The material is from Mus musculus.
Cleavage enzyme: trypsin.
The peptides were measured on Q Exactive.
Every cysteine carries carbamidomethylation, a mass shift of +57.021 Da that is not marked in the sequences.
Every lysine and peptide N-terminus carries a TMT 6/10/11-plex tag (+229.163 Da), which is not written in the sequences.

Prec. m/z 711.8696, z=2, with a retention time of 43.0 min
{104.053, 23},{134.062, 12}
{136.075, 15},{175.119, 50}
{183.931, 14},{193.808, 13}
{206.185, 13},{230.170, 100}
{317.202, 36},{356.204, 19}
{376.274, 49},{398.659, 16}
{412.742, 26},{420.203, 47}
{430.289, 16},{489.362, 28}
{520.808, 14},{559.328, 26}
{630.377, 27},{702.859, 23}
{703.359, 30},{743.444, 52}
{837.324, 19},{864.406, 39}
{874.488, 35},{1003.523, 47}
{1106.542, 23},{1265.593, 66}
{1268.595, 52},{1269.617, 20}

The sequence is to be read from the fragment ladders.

The precursor appears at m/z 711.8696 with charge 2+; its neutral mass is 1421.725 Da.

y ladder, starting at 19.018 for water plus a proton, read from the C-terminus:
y1 175.119: +156.101 = R
y3 420.203: +245.084 = maybe M + N; order not shown
y ion 864.406: +444.203 = an unassigned stretch
y ion 1106.542: +242.136 = maybe E + L/I; order not shown
MH+ - last y ion: 316.19 = S with the terminal +229.16

b fragments, read from the N-terminus, starting with one proton (1.007):
b1 317.202: +316.195 = S with the terminal +229.16
b2 430.289: +113.087 = L/I
b3 559.328: +129.039 = E
b5 743.444: +184.116 = maybe A + L/I; order not shown
b6 874.488: +131.044 = M
b7 1003.523: +129.035 = E
Delta mass, final b ion to full peptide (MH+ minus water): 401.20 = an unassigned stretch

So far the sequence reads SLE<gap 184.116>ME<gap 245.084>R, with masses in place of the unread parts. L = Leu or Ile.

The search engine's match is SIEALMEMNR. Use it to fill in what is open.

AL accounts for the 184.116 gap (calc. 184.121).
MN accounts for the 245.084 gap (calc. 245.083).
Calculated mass 1421.721 Da; observed 1421.725 Da.

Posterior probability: 99%
Peak identities: 104.053 -> Imm-M; 175.119 -> y1+; 230.170 -> whole tag; 317.202 -> b1+; 420.203 -> y3+; 430.289 -> b2+; 559.328 -> b3+; 702.859 -> precursor-H2O++; 703.359 -> precursor-NH3++; 743.444 -> b5+; 864.406 -> y7+; 874.488 -> b6+; 1003.523 -> b7+; 1106.542 -> y9+